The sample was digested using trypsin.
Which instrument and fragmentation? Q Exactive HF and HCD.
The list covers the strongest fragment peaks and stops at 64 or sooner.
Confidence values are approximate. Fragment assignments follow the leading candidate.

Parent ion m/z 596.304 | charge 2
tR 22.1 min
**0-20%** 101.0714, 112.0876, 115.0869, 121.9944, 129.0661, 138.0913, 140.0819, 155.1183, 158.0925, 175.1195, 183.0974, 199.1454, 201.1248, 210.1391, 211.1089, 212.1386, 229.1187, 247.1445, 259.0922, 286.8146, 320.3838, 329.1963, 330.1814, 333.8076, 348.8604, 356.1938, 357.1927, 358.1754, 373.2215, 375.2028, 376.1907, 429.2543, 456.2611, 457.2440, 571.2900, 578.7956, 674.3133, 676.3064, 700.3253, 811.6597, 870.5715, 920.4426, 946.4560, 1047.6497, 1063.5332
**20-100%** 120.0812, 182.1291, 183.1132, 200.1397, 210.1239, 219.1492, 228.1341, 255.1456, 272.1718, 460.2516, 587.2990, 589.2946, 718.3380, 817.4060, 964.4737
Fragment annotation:
175.1195  y1 +R
272.1718  y2 +P
373.2215  y3 +T
460.2516  y4 +S
589.2946  y5 +E
718.3380  y6 +E
817.4060  y7 +V
964.4737  y8 +F
1063.5332  y9 +V
228.1341  b2 +QV
375.2028  b3 +F
920.4426  b8
158.0925  y1-NH3
255.1456  y2-NH3
356.1938  y3-NH3
700.3253  y6-H2O
946.4560  y8-H2O
210.1239  b2-H2O
211.1089  b2-NH3
357.1927  b3-H2O
358.1754  b3-NH3
456.2611  b4-H2O
457.2440  b4-NH3
101.0714  a1
200.1397  a2
587.2990  p-H2O^2
201.1248  internal VE-CO
219.1492  internal VF-CO
229.1187  internal VE
247.1445  internal VF
259.0922  internal EE
112.0876  Imm-R-NH3
120.0812  Imm-F
Candidate: QVFVEESTPR
Reliability: very strong, 99%
Lower-ranked matches: n/a
PTMs: none
Molecular formula: C52H82N14O18
Calculated mass: 1190.5932 Da
Matched intensity: 78%
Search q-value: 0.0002
Observed mass: 1190.593 Da